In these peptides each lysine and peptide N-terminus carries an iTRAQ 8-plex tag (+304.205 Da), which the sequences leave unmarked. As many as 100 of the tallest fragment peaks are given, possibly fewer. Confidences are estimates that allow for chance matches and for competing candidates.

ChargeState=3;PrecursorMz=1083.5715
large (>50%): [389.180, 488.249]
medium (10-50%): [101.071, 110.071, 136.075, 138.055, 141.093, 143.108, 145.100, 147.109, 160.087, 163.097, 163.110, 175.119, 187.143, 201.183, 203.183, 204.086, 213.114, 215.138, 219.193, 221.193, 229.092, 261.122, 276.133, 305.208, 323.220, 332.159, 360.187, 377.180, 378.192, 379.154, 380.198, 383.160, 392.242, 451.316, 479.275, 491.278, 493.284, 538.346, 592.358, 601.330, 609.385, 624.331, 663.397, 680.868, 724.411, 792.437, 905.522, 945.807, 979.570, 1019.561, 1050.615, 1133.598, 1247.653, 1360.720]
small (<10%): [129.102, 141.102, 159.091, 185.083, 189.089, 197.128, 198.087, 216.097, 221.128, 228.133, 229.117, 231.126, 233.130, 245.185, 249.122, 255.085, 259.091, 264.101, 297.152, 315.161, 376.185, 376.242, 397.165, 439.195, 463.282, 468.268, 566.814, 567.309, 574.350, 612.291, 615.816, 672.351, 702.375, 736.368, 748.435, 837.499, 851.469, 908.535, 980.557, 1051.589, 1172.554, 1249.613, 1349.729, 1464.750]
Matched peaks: y2+ at 245.185, b1+ at 392.242, b2+ at 479.275, b3+ at 592.358, b4+ at 663.397, b5+ at 792.437, b6+ at 905.522, b7+ at 1019.561, b8+ at 1133.598, b9+ at 1247.653, b10+ at 1360.720, b3-H2O+ at 574.350, immonium Q at 101.071, immonium Y at 136.075, whole tag at 305.208
Top candidate: SSIAELNNNIQSVSDTSSVTFQYLTLL
Match confidence: 90%
Molecular formula: C135[13C]7H230N35[15N]O50; Mass error: +4.9 ppm; Matched intensity: 19%; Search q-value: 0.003; Peptide ends: one end was not made by the enzyme; Order taken from the database: Q11-T25

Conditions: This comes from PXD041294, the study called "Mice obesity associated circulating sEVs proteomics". Recorded for this sample: organism: Mus musculus; strain: C57BL/6; material: circulating small extracellular vesicles from blood; extract: ultracentrifugation-purified small extracellular vesicles, tryptic peptides; diet: control diet and high fat diet samples mixed (iTRAQ). Protein cleavage by trypsin. The spectra were recorded on Q Exactive.